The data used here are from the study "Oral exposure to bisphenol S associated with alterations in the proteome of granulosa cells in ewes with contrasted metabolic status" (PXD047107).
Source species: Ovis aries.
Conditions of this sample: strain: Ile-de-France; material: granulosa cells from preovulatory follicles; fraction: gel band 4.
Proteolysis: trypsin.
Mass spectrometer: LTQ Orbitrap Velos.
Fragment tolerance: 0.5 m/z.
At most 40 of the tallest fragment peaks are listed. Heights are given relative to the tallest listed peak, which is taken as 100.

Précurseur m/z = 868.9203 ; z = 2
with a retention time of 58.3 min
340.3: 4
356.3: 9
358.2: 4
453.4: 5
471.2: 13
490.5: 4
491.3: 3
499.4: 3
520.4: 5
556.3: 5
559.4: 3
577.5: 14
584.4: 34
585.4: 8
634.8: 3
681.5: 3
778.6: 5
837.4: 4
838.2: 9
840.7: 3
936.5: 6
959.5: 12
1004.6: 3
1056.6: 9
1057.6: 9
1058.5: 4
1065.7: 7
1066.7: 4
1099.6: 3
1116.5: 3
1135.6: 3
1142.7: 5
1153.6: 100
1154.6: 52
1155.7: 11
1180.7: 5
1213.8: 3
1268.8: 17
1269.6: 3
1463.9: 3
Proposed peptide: LLELDPPPEQDAEDR, probability 99%
Modifications: none
Formula: C74H117N19O29
Monoisotopic mass: 1735.8265 Da
Mass error: -0.2 ppm
Precursor neutral mass: 1735.826 Da
Order not shown by the fragments: L1-E3, P8-E9, Q10-D11, A12-R15
Marked peaks:
| m/z | ion |
|---|---|
| 1153.6 | y10 |
| 1154.6 | y10 isotope |
| 584.4 | b5 |
| 1268.8 | y11 |
| 577.5 | y10++ |
| 471.2 | y8-H2O++ |
| 959.5 | y8 |
| 1056.6 | y9 |
| 356.3 | b3 |
| 585.4 | b5 isotope |
| 778.6 | b7 |
| 490.5 | y4 |
| 1004.6 | b9 |
| 1135.6 | y10-H2O |
| 1269.6 | y11 isotope |
| 681.5 | b6 |